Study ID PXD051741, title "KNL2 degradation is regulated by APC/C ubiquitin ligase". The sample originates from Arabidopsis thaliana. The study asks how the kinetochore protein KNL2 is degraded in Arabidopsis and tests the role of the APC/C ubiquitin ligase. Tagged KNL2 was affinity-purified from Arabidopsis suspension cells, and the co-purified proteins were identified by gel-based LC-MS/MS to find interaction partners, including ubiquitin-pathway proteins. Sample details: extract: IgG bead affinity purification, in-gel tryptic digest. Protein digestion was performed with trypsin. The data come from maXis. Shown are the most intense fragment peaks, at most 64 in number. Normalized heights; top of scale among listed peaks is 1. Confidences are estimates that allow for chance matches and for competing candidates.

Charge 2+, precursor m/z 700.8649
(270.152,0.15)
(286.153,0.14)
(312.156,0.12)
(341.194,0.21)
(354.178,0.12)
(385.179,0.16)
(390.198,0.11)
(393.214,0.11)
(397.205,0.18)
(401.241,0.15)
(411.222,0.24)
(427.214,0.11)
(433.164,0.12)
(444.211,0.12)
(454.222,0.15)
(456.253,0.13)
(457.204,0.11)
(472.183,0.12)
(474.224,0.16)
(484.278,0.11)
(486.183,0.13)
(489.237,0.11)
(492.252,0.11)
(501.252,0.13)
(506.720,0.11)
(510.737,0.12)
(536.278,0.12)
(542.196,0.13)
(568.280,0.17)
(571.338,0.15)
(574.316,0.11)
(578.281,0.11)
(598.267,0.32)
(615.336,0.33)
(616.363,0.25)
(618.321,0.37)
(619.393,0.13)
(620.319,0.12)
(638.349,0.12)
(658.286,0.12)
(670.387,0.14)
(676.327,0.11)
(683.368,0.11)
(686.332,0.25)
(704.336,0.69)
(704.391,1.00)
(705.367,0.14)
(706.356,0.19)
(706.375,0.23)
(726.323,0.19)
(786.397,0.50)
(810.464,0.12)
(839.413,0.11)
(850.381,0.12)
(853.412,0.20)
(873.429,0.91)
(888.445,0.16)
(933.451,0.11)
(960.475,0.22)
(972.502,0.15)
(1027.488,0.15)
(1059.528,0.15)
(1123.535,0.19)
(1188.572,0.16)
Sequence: VLESVSPDADIQK
Certainty: near certain, 99%
Next best: none in contention
PTMs: none
Elemental formula: C60H101N15O23
Calculated mass: 1399.7195 Da
Explained intensity: 21%
Bond coverage: 6 of 12
Fragment assignments:
* 411.222 = b4-H2O
* 574.316 = y5
* 615.336 = b6
* 786.397 = y7
* 873.429 = y8
* 972.502 = y9
* 1059.528 = y10
* 1188.572 = y11